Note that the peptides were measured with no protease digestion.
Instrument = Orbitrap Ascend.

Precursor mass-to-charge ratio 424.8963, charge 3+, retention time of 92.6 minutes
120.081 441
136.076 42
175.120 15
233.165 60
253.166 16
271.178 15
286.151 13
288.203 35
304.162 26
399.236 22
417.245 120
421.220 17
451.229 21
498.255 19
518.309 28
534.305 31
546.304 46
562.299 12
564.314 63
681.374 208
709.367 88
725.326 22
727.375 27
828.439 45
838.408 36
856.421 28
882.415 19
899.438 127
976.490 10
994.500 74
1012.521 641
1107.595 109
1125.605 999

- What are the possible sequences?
  FLREYFERL (99%)

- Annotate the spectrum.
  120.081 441 immonium F
136.076 42 immonium Y
175.120 15 unassigned
233.165 60 a2
253.166 16 unassigned
271.178 15 y2-NH3
286.151 13 internal RE
288.203 35 y2
304.162 26 unassigned
399.236 22 y3-H2O
417.245 120 y3
421.220 17 unassigned
451.229 21 unassigned
498.255 19 y7-NH3²⁺
518.309 28 a4
534.305 31 unassigned
546.304 46 b4
562.299 12 internal LREY
564.314 63 y4
681.374 208 a5
709.367 88 b5
725.326 22 unassigned
727.375 27 y5
828.439 45 unassigned
838.408 36 unassigned
856.421 28 unassigned
882.415 19 unassigned
899.438 127 unassigned
976.490 10 unassigned
994.500 74 unassigned
1012.521 641 y7
1107.595 109 y8-H2O
1125.605 999 y8